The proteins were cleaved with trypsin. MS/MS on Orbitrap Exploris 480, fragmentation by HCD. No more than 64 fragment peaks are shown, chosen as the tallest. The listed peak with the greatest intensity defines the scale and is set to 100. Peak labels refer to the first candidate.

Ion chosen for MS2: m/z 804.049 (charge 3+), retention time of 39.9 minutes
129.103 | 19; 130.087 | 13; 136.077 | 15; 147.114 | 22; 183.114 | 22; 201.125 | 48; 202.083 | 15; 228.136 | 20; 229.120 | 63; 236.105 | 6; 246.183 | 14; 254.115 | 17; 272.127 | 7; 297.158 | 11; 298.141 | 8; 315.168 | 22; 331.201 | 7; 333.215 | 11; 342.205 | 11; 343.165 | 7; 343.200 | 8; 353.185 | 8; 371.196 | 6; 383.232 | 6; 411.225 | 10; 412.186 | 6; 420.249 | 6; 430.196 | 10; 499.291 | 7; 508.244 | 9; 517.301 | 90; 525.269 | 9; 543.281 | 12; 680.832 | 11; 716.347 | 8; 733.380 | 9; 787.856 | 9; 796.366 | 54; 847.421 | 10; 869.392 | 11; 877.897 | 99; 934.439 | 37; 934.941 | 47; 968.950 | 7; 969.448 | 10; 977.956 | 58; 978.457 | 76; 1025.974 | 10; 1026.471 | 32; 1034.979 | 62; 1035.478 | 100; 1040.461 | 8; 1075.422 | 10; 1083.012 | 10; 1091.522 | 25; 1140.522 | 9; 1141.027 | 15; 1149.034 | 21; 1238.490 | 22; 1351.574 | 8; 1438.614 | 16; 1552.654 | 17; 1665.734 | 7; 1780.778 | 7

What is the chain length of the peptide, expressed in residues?
21 amino acid residues.

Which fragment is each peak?
| m/z | ion |
|---|---|
| 147.114 | y1 +K |
| 246.183 | y2 +V |
| 333.215 | y3 +S |
| 420.249 | y4 +S |
| 517.301 | y5 +P |
| 733.380 | y7 +SE |
| 847.421 | y8 +N |
| 680.832 | y12++ |
| 716.347 | y13++ +A |
| 796.366 | y14++ +C(+57.02) |
| 877.897 | y15++ +Y |
| 934.439 | y16++ +L |
| 977.956 | y17++ +S |
| 1034.979 | y18++ +N |
| 1091.522 | y19++ +I |
| 1149.034 | y20++ +D |
| 229.120 | b2 +LD |
| 342.205 | b3 +I |
| 543.281 | b5 +NS |
| 129.103 | y1-H2O |
| 130.087 | y1-NH3 |
| 499.291 | y5-H2O |
| 787.856 | y14-NH3++ |
| 869.392 | y15-NH3++ |
| 968.950 | y17-H2O++ |
| 969.448 | y17-NH3++ |
| 1025.974 | y18-H2O++ |
| 1026.471 | y18-NH3++ |
| 1083.012 | y19-NH3++ |
| 1140.522 | y20-NH3++ |
| 525.269 | b5-H2O |
| 201.125 | a2 |
| 202.083 | int NS |
| 228.136 | int IN |
| 254.115 | int PSS-H2O |
| 272.127 | int PSS |
| 297.158 | int INS-H2O |
| 315.168 | int INS |
| 343.165 | int DIN |
| 371.196 | int PSSV |
| 430.196 | int DINS |
| 136.077 | imm Y |
| 934.941 | y16++ isotope |
| 978.457 | y17++ isotope |
| 1035.478 | y18++ isotope |
| 1141.027 | y20-NH3++ isotope |

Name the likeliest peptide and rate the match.
  LDINSLYC(+57.02)ANRNENSEPSSVK (prob. 99%)